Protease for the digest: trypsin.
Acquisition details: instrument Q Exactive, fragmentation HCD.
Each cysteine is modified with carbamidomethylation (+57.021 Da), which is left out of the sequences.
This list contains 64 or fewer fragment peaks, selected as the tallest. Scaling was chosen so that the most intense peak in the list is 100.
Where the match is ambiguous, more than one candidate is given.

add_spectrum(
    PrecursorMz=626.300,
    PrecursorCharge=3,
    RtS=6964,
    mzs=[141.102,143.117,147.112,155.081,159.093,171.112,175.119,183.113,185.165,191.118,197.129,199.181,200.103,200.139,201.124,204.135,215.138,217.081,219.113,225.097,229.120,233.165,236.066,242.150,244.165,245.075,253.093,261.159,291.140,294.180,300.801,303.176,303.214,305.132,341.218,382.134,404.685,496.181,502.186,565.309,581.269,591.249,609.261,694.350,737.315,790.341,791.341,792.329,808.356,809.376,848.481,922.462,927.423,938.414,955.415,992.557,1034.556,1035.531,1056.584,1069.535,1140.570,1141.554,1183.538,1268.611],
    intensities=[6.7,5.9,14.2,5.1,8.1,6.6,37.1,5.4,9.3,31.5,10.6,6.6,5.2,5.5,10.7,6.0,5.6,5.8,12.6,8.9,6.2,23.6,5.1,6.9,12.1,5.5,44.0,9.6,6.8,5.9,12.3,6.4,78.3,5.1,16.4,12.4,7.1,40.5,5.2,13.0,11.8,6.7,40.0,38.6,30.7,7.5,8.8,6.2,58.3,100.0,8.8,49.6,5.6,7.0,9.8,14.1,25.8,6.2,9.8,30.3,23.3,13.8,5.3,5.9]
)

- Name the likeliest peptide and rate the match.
  DHENIQAFLDEFDKR (almost certain, 99%)

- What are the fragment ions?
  {"175.119": "y_1+", "303.214": "y_2+", "565.309": "y_4+", "694.350": "y_5+", "809.376": "y_6+", "922.462": "y_7+", "1069.535": "y_8+", "1140.570": "y_9+", "1268.611": "y_10+", "253.093": "b_2+", "382.134": "b_3+", "496.181": "b_4+", "609.261": "b_5+", "305.132": "b_5++", "737.315": "b_6+", "808.356": "b_7+", "404.685": "b_7++", "955.415": "b_8+", "1183.538": "b_10+", "591.249": "b_5-H2O+", "790.341": "b_7-H2O+", "791.341": "b_7-NH3+", "225.097": "a_2+", "581.269": "a_5+", "191.118": "internal AF-CO", "200.103": "internal QA", "201.124": "internal LD-CO", "217.081": "internal DE-CO", "219.113": "internal AF", "229.120": "internal LD", "233.165": "internal FL-CO", "242.150": "internal IQ", "245.075": "internal DE", "261.159": "internal FL"}

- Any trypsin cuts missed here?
  Uncut after K14; total 1.